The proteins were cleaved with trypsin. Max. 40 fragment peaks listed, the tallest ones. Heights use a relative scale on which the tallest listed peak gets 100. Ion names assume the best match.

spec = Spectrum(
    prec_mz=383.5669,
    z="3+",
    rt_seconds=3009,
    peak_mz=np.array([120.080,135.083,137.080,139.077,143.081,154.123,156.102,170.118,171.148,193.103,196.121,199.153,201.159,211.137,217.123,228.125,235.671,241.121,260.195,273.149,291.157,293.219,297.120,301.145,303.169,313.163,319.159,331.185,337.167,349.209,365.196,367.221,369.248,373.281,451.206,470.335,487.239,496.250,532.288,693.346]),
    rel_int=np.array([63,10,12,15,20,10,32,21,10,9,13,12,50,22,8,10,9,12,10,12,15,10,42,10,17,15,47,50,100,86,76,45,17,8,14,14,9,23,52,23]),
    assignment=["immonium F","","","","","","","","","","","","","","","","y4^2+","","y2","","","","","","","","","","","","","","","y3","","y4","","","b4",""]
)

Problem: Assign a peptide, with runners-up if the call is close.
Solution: RIFDFPLIK
Probability: 95%

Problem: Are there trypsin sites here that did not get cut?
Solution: 1, located after R1.

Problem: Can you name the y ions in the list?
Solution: y2, y3 and y4.

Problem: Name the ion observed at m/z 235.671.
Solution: m/z 235.671: y4^2+, the last 4 residues (PLIK), charge 2+.